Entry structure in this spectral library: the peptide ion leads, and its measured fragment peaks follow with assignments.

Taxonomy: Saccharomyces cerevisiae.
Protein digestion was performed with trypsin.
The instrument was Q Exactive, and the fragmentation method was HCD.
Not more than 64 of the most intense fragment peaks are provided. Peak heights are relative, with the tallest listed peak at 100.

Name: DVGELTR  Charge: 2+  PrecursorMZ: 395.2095
70.066 7
72.082 17 immonium V
74.061 4 immonium T
77.018 3
84.045 4 immonium E-18
84.082 6
86.097 39 immonium L/I
87.056 4
88.040 4 a1
101.072 2
102.056 6 immonium E
110.072 2
114.056 2
116.071 2
120.081 4
127.087 3
129.102 10
130.086 4
136.076 5
142.086 4
143.118 2
147.113 16
157.134 4
169.097 3
173.128 2
175.119 11 y1
183.114 2
185.129 3
185.165 2
187.108 100 a2
197.128 6
200.140 2
215.103 15 b2
215.137 2
221.128 6
221.961 4
243.134 2 internal EL
248.032 2
248.160 2
249.043 2
249.123 3
259.141 2 y2-17
276.165 2 y2
278.024 5
280.155 4
288.203 5
292.060 4
294.181 2
296.035 2
335.079 3
372.221 2 y3-17
377.696 2
378.099 4
385.214 3
385.715 12
386.211 2
389.251 11 y3
417.247 2
489.273 2
518.294 4 y4
546.289 4
575.315 72 y5
605.316 4
676.350 4
Confidence: 0.98

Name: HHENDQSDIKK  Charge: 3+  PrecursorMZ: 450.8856
101.071 22 immonium Q
102.653 13
104.546 12
110.072 62 immonium H
129.103 100 y1-18
130.086 16 y1-17
147.113 39 y1
189.082 15
212.099 14
259.609 44 b4^2+
275.125 46 b2
275.209 19 y2
284.993 16
304.294 15
317.122 65 b5^2+
325.636 55
337.960 33
351.197 36 y6-17^2+
381.153 18 b6^2+
386.160 15 b3-18
391.089 27
404.116 24
427.896 22
439.540 18
445.215 26
503.318 30 y4
590.350 24 y5
633.234 39 b5
764.061 15
1161.414 19
Confidence: 0.99

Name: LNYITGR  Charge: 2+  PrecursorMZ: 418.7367
60.045 5
70.066 12
71.086 26
72.082 29
74.061 11 immonium T
84.045 6
84.082 13
85.102 21
86.097 100 immonium L/I
87.056 6 immonium N
88.040 12
96.879 7
97.102 7
102.056 5
110.072 12
120.081 22
127.087 4
129.066 5
129.103 19
130.087 10
132.081 4
133.061 5
136.076 55 immonium Y
143.118 13
147.113 13
149.024 22
167.034 4
171.113 3
171.149 5
173.129 6
175.119 20 y1
178.054 7
182.082 5
183.114 8
187.088 4
187.108 27
200.140 5 a2
211.109 4 b2-17
215.102 11
228.135 14 b2
241.155 8
260.139 12
288.135 5
311.687 5
333.189 22 y3
335.107 3
346.178 4
386.240 18
401.176 14
401.225 3
446.274 14 y4
459.260 7
487.791 8
522.300 4
523.297 6
549.327 16
550.323 4
552.316 4
609.336 20 y5
622.368 7
639.305 3
656.314 9
668.363 7
723.374 7 y6
Confidence: 0.95